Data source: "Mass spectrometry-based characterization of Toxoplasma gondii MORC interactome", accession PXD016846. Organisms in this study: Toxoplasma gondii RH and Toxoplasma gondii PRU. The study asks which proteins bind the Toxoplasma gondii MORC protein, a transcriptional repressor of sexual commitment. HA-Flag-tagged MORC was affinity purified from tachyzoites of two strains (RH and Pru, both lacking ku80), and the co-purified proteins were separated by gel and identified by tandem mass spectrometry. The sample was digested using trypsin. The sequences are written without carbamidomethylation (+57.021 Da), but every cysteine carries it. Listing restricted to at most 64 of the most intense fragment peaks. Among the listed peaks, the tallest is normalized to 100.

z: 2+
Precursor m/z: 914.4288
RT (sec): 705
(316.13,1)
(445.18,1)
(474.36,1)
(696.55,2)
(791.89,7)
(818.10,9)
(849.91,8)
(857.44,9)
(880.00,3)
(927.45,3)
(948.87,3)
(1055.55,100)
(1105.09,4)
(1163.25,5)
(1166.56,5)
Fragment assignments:
* 316.13 = b2
* 445.18 = b3
* 857.44 = y8
* 1055.55 = y10
* 1166.56 = y11-NH3
Putative peptide: WEEEAQPTPAAERGEK (fairly confident)
Mods: none
Calculated monoisotopic mass: 1826.8435 Da
Precursor mass error: -0.3 ppm
Share of listed intensity explained: 72%
Precursor neutral mass: 1826.843 Da
Order taken from the database: W1-E2, E4-Q6, P7-T8, P9-K16